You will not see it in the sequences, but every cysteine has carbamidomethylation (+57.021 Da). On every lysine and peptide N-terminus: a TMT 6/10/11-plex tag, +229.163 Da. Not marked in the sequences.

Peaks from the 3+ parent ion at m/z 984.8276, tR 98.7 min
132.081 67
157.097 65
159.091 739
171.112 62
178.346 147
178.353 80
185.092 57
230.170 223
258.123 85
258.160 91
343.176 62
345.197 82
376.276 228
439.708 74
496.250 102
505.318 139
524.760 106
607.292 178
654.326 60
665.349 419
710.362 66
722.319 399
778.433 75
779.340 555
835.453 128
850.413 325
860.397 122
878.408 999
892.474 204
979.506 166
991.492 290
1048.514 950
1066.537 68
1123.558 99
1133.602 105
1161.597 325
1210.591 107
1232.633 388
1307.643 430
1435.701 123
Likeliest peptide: DFDDGVLGLAWVGAPSGSSGGICEK (confidence 99%)
Modifications: only the fixed ones; Mass error: -4.4 ppm; Observed mass: 2951.461 Da; Order taken from the database: F2-D3, W11-V12, G13-A14
Fragment assignments: y1 +K (376.28), y2 +E (505.32), y3 +C (665.35), y4 +I (778.43), y5 +G (835.45), y6 +G (892.47), y7 +S (979.51), y8 +S (1066.54), y9 +G (1123.56), y10 +S (1210.59), y11 +P (1307.64), y11^2 (654.33), y13 +GA (1435.70), b1 +D (345.20), b3 +FD (607.29), b4 +D (722.32), b5 +G (779.34), b6 +V (878.41), b7 +L (991.49), b8 +G (1048.51), b9 +L (1161.60), b10 +A (1232.63), b6-H2O (860.40), a6 (850.41), a9 (1133.60), internal-GV (157.10), internal-LG (171.11), internal-PS (185.09), internal-AW (258.12), internal-WVG (343.18), immonium W (159.09), whole tag (230.17)

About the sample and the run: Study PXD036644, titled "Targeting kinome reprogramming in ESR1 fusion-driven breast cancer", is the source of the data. Species in the dataset: Homo sapiens and Mus musculus. The sample: material: patient-derived xenograft tumor; clinical group: ER-positive breast cancer; fraction: 04. Digestion protease: trypsin. The mass spectrometer used was LTQ Orbitrap, with HCD as the fragmentation method.